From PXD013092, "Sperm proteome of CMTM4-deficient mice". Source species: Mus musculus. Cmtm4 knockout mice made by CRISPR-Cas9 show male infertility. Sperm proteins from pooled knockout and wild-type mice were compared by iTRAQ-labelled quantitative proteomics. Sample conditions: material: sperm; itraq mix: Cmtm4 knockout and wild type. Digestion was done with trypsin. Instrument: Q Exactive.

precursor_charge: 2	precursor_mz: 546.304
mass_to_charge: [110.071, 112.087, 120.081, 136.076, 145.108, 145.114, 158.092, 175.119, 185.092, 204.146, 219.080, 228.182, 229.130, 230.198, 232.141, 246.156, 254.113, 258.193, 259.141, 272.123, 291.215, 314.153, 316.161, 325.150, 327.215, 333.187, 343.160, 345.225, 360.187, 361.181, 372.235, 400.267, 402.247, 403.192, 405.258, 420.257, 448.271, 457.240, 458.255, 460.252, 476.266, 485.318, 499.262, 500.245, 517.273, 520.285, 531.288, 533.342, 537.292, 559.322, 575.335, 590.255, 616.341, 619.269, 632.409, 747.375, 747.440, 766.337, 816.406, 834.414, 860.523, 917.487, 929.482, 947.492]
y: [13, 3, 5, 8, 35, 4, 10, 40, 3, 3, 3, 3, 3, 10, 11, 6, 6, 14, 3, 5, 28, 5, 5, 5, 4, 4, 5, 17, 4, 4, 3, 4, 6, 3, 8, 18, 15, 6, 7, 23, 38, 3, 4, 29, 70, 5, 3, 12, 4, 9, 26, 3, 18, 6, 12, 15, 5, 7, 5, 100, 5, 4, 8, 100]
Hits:
1. (itraq4)-LSMVPSSAR: confident
Elemental formula: C43[13C]3H82N13[15N]O14S | Protein: FAD synthase (Flad1, Q8R123) | Protein positions: 125-133 | Taxon: Mus musculus | Order taken from the database: P5-S6
Fragment annotation:
imm(R-NH3) 112.087
cleaved tag 145.108
y1-NH3 158.092
y1 175.119
internal-PS 185.092
internal-SM 219.080
y2-NH3 229.130
a1 230.198
y2 246.156
internal-PSS-H2O 254.113
b1 258.193
y5++ 259.141
internal-PSS 272.123
y3-NH3 316.161
b2-H2O 327.215
y3 333.187
internal-PSSA 343.160
b2 345.225
y4-NH3 403.192
a3 448.271
b3-H2O 458.255
b3 476.266
y5-H2O 499.262
y5-NH3 500.245
y5 517.273
b4 575.335
y6 616.341
y7 747.375
y8-H2O 816.406
y8 834.414
b8 917.487